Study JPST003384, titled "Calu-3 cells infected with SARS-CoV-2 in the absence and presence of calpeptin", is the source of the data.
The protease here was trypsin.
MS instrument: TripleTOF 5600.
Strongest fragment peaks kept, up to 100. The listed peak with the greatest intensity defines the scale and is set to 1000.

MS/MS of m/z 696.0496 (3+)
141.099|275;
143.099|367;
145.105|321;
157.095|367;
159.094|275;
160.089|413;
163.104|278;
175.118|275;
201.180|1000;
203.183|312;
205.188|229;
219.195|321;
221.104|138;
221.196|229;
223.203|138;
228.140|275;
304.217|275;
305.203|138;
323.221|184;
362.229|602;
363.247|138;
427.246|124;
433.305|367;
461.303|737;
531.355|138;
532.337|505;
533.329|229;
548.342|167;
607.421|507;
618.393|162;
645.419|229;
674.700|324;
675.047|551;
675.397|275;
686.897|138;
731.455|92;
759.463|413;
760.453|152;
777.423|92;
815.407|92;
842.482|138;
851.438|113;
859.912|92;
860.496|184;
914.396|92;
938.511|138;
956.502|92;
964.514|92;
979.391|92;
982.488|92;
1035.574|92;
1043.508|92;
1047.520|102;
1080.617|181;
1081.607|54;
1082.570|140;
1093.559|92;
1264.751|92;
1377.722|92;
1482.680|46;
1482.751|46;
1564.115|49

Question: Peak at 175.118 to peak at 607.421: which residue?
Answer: Observed difference: 432.303. Matching residue: lysine (K) with an iTRAQ 8-plex tag. Residue mass: 432.300.

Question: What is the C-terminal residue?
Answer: Arginine, i.e. R.

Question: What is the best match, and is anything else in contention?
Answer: (itraq8)-GVAINM(ox)VTEEDK(itraq8)R (confidence 99%)

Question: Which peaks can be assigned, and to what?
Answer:
  175.118 y1
  607.421 y2
  304.217 y2++
  362.229 b1
  461.303 b2
  532.337 b3
  645.419 b4
  759.463 b5
  956.502 b12++
  1377.722 y9-CH4SO
  433.305 a2

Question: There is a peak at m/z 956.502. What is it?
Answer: m/z: 956.502 | Ion: b12++ | Description: the first 12 residues (GVAINMVTEEDK), charge 2+

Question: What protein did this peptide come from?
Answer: Eukaryotic initiation factor 4A-I (EIF4A1, P60842), residues 370 to 382.

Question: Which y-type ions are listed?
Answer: y1 and y2.

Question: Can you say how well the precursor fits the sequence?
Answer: Error in ppm: -3.8 (calculated m/z 696.0523).